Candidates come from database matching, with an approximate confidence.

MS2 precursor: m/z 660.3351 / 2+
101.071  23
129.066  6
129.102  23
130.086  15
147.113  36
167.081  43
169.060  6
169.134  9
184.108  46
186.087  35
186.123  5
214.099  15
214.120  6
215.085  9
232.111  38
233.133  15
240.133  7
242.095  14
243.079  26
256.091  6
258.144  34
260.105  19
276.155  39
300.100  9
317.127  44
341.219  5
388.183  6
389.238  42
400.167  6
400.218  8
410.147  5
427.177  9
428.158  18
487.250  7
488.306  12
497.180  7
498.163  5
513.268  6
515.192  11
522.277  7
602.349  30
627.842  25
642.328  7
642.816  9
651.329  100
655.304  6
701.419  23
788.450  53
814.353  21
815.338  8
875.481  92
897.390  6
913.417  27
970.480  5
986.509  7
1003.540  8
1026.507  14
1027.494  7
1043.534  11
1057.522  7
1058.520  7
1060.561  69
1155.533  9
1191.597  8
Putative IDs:
1. QMGQSSVNVIEK - very strong
Mods: none
Elemental formula: C54H94N16O20S
Calculated monoisotopic mass: 1318.6551 Da
Precursor mass error: +0.4 ppm
Protein: Beta-ketoacyl-[acyl-carrier-protein] synthase III (fabH, A0ABM5LV42)
Observed mass: 1318.656 Da
Stretches of unproven order: none
Peak identities: 101.071 a1, 129.102 y1-H2O, 130.086 y1-NH3, 147.113 y1, 186.087 int. GQ, 186.123 int. VN-CO, 214.120 int. VN, 232.111 a2, 242.095 b2-H2O, 243.079 b2-NH3, 258.144 y2-H2O, 260.105 b2, 276.155 y2, 300.100 b3-NH3, 317.127 b3, 388.183 int. SSVN, 389.238 y3, 400.218 int. SVNV, 427.177 b4-H2O, 428.158 b4-NH3, 488.306 y4, 515.192 b5-NH3, 602.349 y5, 651.329 prec-H2O^2, 701.419 y6, 788.450 y7, 814.353 b8-H2O, 815.338 b8-NH3, 875.481 y8, 913.417 b9-H2O, 986.509 y9-NH3, 1003.540 y9, 1026.507 b10-H2O, 1027.494 b10-NH3, 1043.534 y10-NH3, 1060.561 y10, 1155.533 b11-H2O, 1191.597 y11

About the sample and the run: This sample is of Bacillus atrophaeus ATCC 9372 origin. Recorded for this sample: strain: ATCC 9372; material: spores; extract: SDS-PAGE single band, trypsin digest. Peptides were produced with trypsin as the protease. Instrument for these spectra: Q Exactive HF.